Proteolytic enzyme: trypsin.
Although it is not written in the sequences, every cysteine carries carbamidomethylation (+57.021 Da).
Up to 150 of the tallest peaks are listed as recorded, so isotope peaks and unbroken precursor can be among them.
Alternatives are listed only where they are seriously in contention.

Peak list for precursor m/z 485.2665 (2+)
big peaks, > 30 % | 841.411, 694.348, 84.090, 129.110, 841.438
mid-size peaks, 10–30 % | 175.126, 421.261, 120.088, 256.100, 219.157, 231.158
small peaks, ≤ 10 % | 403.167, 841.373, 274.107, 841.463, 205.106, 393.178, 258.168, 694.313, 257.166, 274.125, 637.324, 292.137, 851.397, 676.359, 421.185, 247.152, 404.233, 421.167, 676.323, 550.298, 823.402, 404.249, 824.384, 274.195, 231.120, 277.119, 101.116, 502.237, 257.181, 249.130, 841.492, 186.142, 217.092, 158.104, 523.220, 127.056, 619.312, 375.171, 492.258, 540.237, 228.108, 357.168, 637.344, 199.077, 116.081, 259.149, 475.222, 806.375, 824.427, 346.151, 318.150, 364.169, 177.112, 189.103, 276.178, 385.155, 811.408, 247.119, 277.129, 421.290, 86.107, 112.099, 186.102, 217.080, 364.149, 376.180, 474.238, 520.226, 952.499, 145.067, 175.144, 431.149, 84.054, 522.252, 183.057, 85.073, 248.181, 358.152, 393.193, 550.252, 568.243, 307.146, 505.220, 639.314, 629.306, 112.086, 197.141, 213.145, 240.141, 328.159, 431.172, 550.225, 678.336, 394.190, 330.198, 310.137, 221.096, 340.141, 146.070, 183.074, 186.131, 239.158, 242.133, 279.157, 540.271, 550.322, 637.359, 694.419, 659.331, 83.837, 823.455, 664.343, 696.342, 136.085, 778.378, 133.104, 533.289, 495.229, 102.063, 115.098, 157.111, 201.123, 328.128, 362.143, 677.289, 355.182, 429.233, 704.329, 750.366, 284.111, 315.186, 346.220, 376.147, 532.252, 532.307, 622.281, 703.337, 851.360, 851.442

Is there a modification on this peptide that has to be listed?
Nope.

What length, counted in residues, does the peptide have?
Length: 8 residues.

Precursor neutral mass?
By the relation M = (m/z − 1.00728) × 2, M is 968.518 Da.

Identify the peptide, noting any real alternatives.
1. KFGSEFVR (0.99)

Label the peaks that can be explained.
[(112.086, "immonium R-NH3"), (315.186, "b(3)-H2O"), (364.149, "int(SEF)"), (404.233, "y(3)-NH3"), (421.167, "int(FGSE)"), (421.261, "y(3)"), (550.298, "y(4)"), (619.312, "y(5)-H2O"), (637.324, "y(5)"), (694.348, "y(6)"), (696.342, "b(6)"), (778.378, "b(7)-NH3"), (823.402, "y(7)-H2O"), (824.384, "y(7)-NH3"), (841.411, "y(7)")]

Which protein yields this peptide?
Large ribosomal subunit protein bL27 (rpmA, P56050, Helicobacter pylori), residues 25 to 32.

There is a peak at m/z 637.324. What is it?
Peak m/z 637.324 -> y(5): the last 5 residues (SEFVR), charge 1+.

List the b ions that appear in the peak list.
b6.

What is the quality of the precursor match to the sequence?
Calculated m/z 485.2613 implies an error of +10.8 ppm.